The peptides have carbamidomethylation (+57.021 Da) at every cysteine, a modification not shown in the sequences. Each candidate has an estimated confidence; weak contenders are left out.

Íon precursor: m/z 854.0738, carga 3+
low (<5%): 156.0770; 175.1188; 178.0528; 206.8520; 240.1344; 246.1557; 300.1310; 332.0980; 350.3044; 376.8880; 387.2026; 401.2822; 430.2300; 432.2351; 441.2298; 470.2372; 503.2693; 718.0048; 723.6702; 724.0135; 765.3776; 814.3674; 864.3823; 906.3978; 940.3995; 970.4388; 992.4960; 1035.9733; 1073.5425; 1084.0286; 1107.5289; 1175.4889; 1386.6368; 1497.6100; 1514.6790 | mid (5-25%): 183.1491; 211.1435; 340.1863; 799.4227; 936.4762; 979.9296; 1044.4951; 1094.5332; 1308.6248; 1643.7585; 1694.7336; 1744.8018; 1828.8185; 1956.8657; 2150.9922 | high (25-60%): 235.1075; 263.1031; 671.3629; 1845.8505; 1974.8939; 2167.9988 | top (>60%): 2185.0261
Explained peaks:
- y1, 175.1188
- y2, 246.1557
- y3, 432.2351
- y4, 503.2693
- y6, 671.3629
- y7, 799.4227
- y8, 936.4762
- y9, 1073.5425
- y14, 1643.7585
- y15, 1744.8018
- y16, 1845.8505
- y17, 1974.8939
- y18²⁺, 1044.4951
- y19, 2185.0261
- b2, 263.1031
- y16-NH3, 1828.8185
- y17-H2O, 1956.8657
- y18-NH3²⁺, 1035.9733
- y19-NH3, 2167.9988
- a2, 235.1075
- internal-LP-CO, 183.1491
- internal-LP, 211.1435
- internal-PAA, 240.1344
- internal-PLE, 340.1863
First choice: DFLPLETTNNNNNHHQPAAWAR
Chance of being right: 99%
Formula: C111H162N36O35
Calculated mass: 2559.2003 Da
Mass error: -0.3 ppm
Source protein: Terminal nucleotidyltransferase 4B (Tent4b, Q68ED3)
Residues: 20-41
Precursor neutral mass: 2559.200 Da

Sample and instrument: Sample species: Mus musculus. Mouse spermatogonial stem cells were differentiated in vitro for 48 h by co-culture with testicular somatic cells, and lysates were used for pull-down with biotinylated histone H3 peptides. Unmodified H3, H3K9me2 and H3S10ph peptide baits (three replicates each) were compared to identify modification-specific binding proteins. Recorded for this sample: strain: EGFP-SSC cell line; material: spermatogonial stem cell lysate; treatment: H3K9me2 peptide bait; time: 48 h differentiation co-culture; extract: biotin-streptavidin peptide pull-down, on-bead digest. Digest: trypsin. Measurements were performed with Orbitrap Fusion Lumos as the instrument. The peak lists were processed by MaxQuant, which moves fragments of known charge to their 1+ m/z.